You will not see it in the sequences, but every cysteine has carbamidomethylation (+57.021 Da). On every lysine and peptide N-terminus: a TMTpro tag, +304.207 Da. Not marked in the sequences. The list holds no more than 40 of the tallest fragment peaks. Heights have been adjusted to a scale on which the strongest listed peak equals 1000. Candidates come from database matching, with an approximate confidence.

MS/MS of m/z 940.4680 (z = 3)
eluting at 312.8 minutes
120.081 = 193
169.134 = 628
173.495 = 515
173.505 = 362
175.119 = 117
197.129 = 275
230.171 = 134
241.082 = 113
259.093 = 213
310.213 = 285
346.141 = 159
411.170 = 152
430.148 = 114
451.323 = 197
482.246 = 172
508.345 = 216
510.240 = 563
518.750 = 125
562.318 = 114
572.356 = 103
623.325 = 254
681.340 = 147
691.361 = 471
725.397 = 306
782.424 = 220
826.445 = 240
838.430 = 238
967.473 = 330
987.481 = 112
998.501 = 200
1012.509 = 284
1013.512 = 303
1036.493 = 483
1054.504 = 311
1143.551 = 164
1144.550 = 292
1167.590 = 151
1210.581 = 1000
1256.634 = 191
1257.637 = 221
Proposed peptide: QEEFESIEEALPDTDVLYMTR (confidence 0.90)
Mods: only the fixed ones | Formula: C117[13C]7H192N26[15N]2O44S | Share of listed intensity explained: 36% | Cleavages seen: 10 of 20 | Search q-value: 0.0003 | Source protein: Multifunctional protein CAD (Cad, B2RQC6) | Neutral mass: 2818.382 Da
Ion assignments: 175.119 [y1], 782.424 [y6], 998.501 [y8], 1210.581 [y10], 562.318 [b2], 691.361 [b3], 838.430 [b4], 967.473 [b5], 1054.504 [b6], 1167.590 [b7], 1036.493 [b6-H2O], 120.081 [F immonium]

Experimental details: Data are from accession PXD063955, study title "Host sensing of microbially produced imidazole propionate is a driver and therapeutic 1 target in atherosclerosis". Species of origin: Mus musculus. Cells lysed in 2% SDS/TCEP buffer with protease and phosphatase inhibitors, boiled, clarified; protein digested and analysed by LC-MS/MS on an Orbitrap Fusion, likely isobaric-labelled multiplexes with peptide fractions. Protein cleavage by trypsin. MS/MS on Orbitrap Fusion, fragmentation by HCD.